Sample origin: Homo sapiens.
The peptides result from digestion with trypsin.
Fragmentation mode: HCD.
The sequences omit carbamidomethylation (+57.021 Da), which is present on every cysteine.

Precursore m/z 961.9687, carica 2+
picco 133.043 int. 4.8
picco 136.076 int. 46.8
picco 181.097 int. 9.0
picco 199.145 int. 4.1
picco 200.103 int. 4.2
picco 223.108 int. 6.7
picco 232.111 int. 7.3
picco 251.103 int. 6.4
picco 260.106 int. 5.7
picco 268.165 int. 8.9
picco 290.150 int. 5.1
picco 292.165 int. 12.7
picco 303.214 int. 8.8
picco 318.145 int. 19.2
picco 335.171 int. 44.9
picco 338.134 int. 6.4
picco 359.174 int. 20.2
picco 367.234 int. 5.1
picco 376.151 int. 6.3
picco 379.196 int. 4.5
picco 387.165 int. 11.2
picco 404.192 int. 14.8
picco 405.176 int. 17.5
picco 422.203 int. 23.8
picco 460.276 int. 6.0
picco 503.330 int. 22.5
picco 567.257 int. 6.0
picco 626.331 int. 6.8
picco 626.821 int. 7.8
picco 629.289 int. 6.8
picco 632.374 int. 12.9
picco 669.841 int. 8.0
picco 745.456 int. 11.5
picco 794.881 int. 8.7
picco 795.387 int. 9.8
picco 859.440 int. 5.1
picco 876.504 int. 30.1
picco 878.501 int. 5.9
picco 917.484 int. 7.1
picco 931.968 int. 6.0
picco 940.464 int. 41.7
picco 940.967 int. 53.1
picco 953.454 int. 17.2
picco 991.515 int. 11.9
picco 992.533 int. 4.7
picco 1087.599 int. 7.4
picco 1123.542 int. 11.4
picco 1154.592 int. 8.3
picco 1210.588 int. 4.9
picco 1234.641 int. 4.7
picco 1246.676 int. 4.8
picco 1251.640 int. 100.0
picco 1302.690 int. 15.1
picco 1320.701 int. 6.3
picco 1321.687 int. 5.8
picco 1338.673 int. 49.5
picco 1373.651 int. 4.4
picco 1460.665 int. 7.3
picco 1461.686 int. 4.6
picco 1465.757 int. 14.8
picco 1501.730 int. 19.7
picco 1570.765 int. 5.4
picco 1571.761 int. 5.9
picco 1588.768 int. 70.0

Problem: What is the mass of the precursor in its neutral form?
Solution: The calculation (m/z − 1.00728) × 2 returns 1921.923 Da.

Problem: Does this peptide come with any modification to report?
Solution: Yes. Present: carbamylation on the N-terminus.

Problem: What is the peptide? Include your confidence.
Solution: (+43.01)-YKSYSPYDMLESIRK
Chance of being right: 99%
Other candidates: -

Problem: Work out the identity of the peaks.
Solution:
y2 303.214
y4 503.330
y5 632.374
y6 745.456
y7 876.504
y8 991.515
y9 1154.592
y10 1251.640
y10^2 626.331
y11 1338.673
y11^2 669.841
y12 1501.730
y13 1588.768
y13^2 794.881
b2 335.171
b3 422.203
y13-18 1570.765
y13-17 1571.761
b2-17 318.145
b3-18 404.192
b3-17 405.176
b4-18 567.257
parent-17^2 953.454
int SY-28 223.108
int SY 251.103
int SYS 338.134
int PYD 376.151
int KSY 379.196
imm Y 136.076
y13^2 iso1 795.387
Apparently also in the isolation window: VVCVYGGTGISEQIAELK, 2+, precursor 962.00. Ions: b2 199.145, b3 359.174, y4 460.276, y10 1087.599, y13 1302.690, y14 1465.757